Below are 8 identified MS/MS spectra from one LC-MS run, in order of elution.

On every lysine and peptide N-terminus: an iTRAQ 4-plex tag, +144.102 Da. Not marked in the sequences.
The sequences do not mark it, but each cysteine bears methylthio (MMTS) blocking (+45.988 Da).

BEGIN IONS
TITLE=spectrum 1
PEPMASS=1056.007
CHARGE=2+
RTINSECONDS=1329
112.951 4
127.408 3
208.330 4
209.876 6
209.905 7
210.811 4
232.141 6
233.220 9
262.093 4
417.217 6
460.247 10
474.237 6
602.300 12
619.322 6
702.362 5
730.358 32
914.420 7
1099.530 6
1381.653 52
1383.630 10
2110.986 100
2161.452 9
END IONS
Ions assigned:
mz,ion
460.247,y4
914.420,y8
1099.530,y10 +GQ
1381.653,y13 +PGQ
232.141,b1 +S
417.217,b3 +GQ
474.237,b4 +G
602.300,b5 +Q
730.358,b6 +Q
702.362,a6
2110.986,p
Sequences that fit:
  SGQGQQPGQGQSGYFPTSR - high, 90%

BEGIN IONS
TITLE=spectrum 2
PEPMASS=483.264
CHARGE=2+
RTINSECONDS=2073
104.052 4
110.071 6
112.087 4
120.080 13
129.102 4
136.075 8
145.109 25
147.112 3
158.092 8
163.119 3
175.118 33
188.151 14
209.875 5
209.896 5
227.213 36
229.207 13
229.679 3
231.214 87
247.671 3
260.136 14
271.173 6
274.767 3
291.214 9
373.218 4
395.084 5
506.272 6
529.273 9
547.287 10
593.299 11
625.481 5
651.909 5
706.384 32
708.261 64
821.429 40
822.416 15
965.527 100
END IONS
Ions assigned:
mz,ion
175.118,y1 +R
506.272,y4 +SML
593.299,y5 +S
706.384,y6 +L
260.136,b1 +D
373.218,b2 +L
547.287,b4 +SS
158.092,y1-NH3
271.173,y2-NH3
529.273,b4-H2O
104.052,immonium M
112.087,immonium R-NH3
145.109,whole tag
Sequences that fit:
  DLSSMLR - very high, 99%

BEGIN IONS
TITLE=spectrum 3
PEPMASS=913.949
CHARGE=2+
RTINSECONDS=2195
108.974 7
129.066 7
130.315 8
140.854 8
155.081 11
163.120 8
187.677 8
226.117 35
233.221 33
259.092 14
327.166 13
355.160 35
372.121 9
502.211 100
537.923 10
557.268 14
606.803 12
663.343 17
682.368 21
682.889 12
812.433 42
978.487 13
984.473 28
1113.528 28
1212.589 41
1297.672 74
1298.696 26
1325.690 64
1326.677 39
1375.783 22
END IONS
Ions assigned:
mz,ion
502.211,y5
812.433,b6
984.473,b8 +GD
1113.528,b9 +E
557.268,b9++
1212.589,b10 +V
606.803,b10++
1325.690,b11 +I
663.343,b11++
259.092,y2-H2O
129.066,internal GA
155.081,internal PG
226.117,internal PGA
355.160,internal PGAE
Sequences that fit:
  LDRPADGDEVIPGAEE - high, 90%

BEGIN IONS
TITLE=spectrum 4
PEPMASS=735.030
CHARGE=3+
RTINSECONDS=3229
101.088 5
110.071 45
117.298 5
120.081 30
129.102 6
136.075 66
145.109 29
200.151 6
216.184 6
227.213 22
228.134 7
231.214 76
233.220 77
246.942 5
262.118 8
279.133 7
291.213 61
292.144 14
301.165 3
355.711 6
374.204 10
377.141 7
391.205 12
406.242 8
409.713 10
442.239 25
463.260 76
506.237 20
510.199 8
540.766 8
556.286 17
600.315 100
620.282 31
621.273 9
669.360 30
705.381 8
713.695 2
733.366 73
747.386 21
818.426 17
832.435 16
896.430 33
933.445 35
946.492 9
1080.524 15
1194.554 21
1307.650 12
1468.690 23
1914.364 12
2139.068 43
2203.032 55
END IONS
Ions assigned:
mz,ion
291.213,y1 +K
406.242,y2 +D
463.260,y3 +G
600.315,y4 +H
747.386,y5 +F
374.204,y5++
818.426,y6 +A
409.713,y6++
933.445,y7 +D
1080.524,y8 +F
540.766,y8++
1194.554,y9 +N
1307.650,y10 +L
292.144,b1 +M(ox)
506.237,b3 +VN(deam)
620.282,b4 +N
733.366,b5 +I
896.430,b6 +Y
442.239,b3-CH4SO
556.286,b4-CH4SO
832.435,b6-CH4SO
713.695,p-CH4SO+++
228.134,internal NI
262.118,internal NF
110.071,immonium H
120.081,immonium F
136.075,immonium Y
145.109,whole tag
Sequences that fit:
  M(ox)VN(deam)NIYLNFDAFHGDK - high, 95%

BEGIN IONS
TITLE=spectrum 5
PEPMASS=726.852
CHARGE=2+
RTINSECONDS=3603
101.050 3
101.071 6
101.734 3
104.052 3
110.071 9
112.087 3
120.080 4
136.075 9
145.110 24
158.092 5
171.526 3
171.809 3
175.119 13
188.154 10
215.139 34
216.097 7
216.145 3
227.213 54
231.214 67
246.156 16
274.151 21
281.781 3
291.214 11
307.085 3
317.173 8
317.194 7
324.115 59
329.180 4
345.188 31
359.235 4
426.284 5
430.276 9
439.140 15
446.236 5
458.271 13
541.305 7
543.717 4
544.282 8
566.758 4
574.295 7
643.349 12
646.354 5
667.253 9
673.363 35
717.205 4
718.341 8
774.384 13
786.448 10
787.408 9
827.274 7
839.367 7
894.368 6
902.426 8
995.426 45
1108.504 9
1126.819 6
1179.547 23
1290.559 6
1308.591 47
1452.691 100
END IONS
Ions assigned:
mz,ion
175.119,y1 +R
324.115,y2 +C
439.140,y3 +D
667.253,y5 +IN(deam)
995.426,y8 +TNI
1108.504,y9 +I
1179.547,y10 +A
274.151,b1 +E
345.188,b2 +A
458.271,b3 +I
673.363,b5 +TN
786.448,b6 +I
158.092,y1-NH3
307.085,y2-NH3
541.305,b4-H2O
246.156,a1
317.194,a2
430.276,a3
718.341,p-NH3++
1452.691,p
329.180,internal ITN
112.087,immonium R-NH3
145.110,whole tag
Sequences that fit:
  EAITNIIN(deam)DCR - very high, 98%

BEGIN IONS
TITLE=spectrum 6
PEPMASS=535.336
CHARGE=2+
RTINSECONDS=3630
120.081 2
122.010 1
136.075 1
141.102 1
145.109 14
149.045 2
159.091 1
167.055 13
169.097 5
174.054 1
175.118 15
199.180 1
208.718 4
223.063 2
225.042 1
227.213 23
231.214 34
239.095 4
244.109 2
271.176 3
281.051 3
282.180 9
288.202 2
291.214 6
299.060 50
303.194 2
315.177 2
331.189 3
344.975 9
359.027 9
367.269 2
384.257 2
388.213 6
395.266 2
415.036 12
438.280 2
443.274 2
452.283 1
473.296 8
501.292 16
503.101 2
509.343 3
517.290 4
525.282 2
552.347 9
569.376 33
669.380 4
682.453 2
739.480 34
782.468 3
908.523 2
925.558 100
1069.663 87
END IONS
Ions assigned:
mz,ion
175.118,y1 +R
288.202,y2 +L
569.376,y5 +PAL
682.453,y6 +I
739.480,y7 +G
331.189,b1 +W
388.213,b2 +G
501.292,b3 +I
669.380,b5 +PA
782.468,b6 +L
271.176,y2-NH3
384.257,y3-NH3
552.347,y5-NH3
303.194,a1
473.296,a3
1069.663,p
282.180,internal IPA
395.266,internal IPAL
159.091,immonium W
145.109,whole tag
Sequences that fit:
  WGIPALLR - very high, 99%

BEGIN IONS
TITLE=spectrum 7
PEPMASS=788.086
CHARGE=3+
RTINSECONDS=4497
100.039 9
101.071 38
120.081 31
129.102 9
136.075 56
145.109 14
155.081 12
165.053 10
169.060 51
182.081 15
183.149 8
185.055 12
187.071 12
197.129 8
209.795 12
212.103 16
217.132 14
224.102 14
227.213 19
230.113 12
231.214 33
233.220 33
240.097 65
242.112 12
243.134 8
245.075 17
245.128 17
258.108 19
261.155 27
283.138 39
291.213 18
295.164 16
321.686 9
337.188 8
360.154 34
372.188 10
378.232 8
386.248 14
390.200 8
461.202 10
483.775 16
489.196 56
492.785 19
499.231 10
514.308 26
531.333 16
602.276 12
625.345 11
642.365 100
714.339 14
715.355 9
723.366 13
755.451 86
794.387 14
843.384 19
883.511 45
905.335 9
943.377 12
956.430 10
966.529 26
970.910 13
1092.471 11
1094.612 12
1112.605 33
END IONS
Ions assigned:
mz,ion
182.081,y1 +Y
295.164,y2 +L
386.248,b2 +LQ
514.308,b3 +Q
642.365,b4 +Q
755.451,b5 +L
883.511,b6 +Q
1112.605,b8 +TQ
625.345,b4-NH3
1094.612,b8-H2O
224.102,internal PGS-H2O
242.112,internal PGS
283.138,internal QPG
360.154,internal PFD
489.196,internal PFDE
602.276,internal PFDEI
101.071,immonium Q
120.081,immonium F
136.075,immonium Y
145.109,whole tag
Sequences that fit:
  LQQQLQTQPGSLPFDEILY - high, 90%

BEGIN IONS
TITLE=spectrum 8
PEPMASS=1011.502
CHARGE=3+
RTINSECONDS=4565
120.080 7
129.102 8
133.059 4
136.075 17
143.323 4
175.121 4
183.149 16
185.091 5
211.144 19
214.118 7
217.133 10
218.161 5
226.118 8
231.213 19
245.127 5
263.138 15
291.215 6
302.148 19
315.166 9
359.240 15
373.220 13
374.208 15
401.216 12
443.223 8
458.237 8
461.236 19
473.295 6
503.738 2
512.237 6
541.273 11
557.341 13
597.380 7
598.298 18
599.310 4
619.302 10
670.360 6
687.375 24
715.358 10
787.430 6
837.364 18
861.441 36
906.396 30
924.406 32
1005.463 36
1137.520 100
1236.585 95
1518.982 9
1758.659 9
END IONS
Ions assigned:
mz,ion
461.236,y6
861.441,y10
359.240,b2 +TL
557.341,b4 +PT
837.364,b6 +MC
924.406,b7 +S
1137.520,b9 +VN
1236.585,b10 +V
443.223,y6-H2O
599.310,y8-H2O
670.360,b5-H2O
906.396,b7-H2O
1005.463,b8-H2O
218.161,a1
183.149,internal LP-CO
211.144,internal LP
214.118,internal VN
217.133,internal PF-CO
245.127,internal PF
302.148,internal PFG
315.166,internal GVGT
374.208,internal PLY
401.216,internal VPFG
458.237,internal PFGVG
120.080,immonium F
136.075,immonium Y
Sequences that fit:
  TLPTMCSVNVPLYSSTTSVPFGVGTGVGA - high, 90%

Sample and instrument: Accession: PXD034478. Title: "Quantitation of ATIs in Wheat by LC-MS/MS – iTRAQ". Organisms in this study: Triticum aestivum and Triticum turgidum subsp. durum. Proteins were cut into peptides with trypsin. Instrument used: Q Exactive HF.